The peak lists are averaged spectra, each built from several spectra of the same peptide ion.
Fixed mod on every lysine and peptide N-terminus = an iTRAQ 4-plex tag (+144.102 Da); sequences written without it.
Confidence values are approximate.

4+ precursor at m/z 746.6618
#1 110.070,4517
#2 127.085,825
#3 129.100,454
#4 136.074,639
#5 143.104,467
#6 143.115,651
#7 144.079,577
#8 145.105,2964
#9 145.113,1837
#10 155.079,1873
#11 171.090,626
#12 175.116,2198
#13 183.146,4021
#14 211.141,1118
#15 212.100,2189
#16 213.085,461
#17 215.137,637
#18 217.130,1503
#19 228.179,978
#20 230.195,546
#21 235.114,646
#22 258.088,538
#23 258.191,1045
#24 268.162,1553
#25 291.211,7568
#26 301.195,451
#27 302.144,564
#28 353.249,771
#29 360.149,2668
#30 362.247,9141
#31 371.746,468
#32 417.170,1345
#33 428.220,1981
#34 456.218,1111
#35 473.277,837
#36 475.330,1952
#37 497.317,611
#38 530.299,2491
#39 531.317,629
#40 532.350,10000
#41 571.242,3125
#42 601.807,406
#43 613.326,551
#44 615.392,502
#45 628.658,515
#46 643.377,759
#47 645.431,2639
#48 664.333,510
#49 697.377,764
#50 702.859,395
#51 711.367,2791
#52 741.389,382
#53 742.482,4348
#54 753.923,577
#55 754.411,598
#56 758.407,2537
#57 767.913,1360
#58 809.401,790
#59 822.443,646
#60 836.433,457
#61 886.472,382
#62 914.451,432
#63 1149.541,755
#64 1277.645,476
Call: ITNGLDFEDKLHPGGPFDPLGLAK
Est. probability: 0.99
Mods: only the fixed ones
Elemental formula: C129[13C]9H215N32[15N]3O38
Share of listed intensity explained: 79%
Bond coverage: 15 of 23
Taxon: Arabidopsis thaliana
Order not fixed by the main ion series: T2-N3, F7-D9, P13-D18
What each peak is:
110.07 → imm H
127.09 → int(PG-CO)
145.11 → intact tag
155.08 → int(PG)
183.15 → int(PL-CO)
211.14 → int(PL)
212.10 → int(PGG)
213.09 → int(DP)
230.20 → a(1)
235.11 → int(HP)
258.19 → b(1)
268.16 → int(PLG)
291.21 → y(1)
302.14 → int(GPF)
360.15 → int(PFD)
362.25 → y(2)
371.75 → y(6) 2+
417.17 → int(GPFD)
456.22 → int(PGGPF)
473.28 → b(3)
475.33 → y(3)
530.30 → b(4)
532.35 → y(4)
571.24 → int(PGGPFD)
615.39 → a(5)
643.38 → b(5)
645.43 → y(5)
664.33 → int(FEDK)
702.86 → b(10)-NH3 2+
711.37 → b(10) 2+
741.39 → b(6)-NH3
742.48 → y(6)
758.41 → b(6)
767.91 → b(11) 2+
836.43 → b(12) 2+
1149.54 → b(9)

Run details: Sampled organism(s): Arabidopsis thaliana. Ion dissociation was performed by HCD.